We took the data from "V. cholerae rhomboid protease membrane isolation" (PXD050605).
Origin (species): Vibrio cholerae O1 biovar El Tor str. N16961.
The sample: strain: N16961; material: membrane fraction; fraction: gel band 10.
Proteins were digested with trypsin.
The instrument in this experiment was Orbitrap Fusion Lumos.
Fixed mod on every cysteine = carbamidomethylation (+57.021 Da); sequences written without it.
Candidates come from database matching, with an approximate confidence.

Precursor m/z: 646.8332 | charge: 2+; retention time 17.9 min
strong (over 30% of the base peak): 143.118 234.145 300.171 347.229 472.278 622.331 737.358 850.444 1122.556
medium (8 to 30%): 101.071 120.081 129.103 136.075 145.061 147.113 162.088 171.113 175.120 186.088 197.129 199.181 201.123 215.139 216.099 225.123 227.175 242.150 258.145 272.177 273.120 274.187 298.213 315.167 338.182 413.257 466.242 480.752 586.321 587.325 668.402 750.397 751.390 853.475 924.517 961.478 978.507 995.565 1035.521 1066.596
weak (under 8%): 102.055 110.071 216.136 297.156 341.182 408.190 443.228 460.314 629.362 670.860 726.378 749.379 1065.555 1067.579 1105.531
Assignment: GISGQIDGVQYR [high, 99%]
Elemental formula: C55H89N17O19; Calculated mass: 1291.6521 Da; Mass error: -0.2 ppm; Matched intensity: 51%; Backbone bonds with an ion: 9 of 11; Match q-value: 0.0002; Protein match: P-type Zn(2+) transporter (VC_1033, Q9KT72); Position in protein: 533-544; Taxon: Vibrio cholerae; Observed mass: 1291.652 Da; Order taken from the database: G1-I2, G8-V9
Interpreted peaks:
- 101.071: Imm-Q
- 136.075: Imm-Y
- 143.118: a2
- 145.061: internal-SG
- 171.113: b2
- 175.120: y1
- 186.088: internal-GQ
- 201.123: internal-IS
- 242.150: internal-QI
- 258.145: b3
- 273.120: internal-SGQ
- 297.156: b4-H2O
- 315.167: b4
- 338.182: y2
- 443.228: b5
- 466.242: y3
- 480.752: y8-H2O²⁺
- 622.331: y5
- 737.358: y6
- 850.444: y7
- 961.478: y8-NH3
- 978.507: y8
- 1035.521: y9
- 1105.531: y10-NH3
- 1122.556: y10